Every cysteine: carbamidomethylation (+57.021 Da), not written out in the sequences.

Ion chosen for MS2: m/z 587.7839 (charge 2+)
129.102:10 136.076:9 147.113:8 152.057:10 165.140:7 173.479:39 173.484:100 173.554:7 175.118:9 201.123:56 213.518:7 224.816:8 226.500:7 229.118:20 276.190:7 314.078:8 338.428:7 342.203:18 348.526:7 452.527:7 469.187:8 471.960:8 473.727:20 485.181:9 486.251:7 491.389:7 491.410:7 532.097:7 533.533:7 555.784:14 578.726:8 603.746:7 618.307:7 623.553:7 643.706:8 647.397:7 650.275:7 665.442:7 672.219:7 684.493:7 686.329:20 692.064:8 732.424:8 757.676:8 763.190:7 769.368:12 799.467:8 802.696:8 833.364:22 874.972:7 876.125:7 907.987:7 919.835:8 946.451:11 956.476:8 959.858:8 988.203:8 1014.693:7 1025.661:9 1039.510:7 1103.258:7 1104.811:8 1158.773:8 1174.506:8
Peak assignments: [(147.113, "y1+ +K"), (486.251, "y4+ +HMA"), (686.329, "y6+ +AE"), (833.364, "y7+ +M(+15.99)"), (946.451, "y8+ +I"), (473.727, "y8++"), (229.118, "b2+ +DI"), (342.203, "b3+ +I"), (129.102, "y1-H2O+"), (769.368, "y7-CH4SO+"), (201.123, "a2+"), (555.784, "precursor-CH4SO++"), (469.187, "int(AEHM)"), (485.181, "int(M(+15.99)AEH)")]
Suggested sequence: DIIM(+15.99)AEHMAK (high, 99%)
Modified residues: oxidation on M4 | Precursor error: +0.9 ppm | Intensity explained: 32% | Bonds covered: 5 of 9 | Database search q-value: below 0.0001 | Organism: Chlamydomonas reinhardtii | Order not fixed by the main ion series: D1-I2, A5-E6, H7-A9

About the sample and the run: The analysed material came from Chlamydomonas reinhardtii. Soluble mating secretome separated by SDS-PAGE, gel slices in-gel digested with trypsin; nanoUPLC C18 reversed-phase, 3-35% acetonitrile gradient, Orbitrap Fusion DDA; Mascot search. Sample details: material: soluble secretome of mating gametes; extract: SDS-PAGE gel slice, tryptic digest. Protease: trypsin. MS2 spectra: HCD, acquired on Orbitrap Fusion.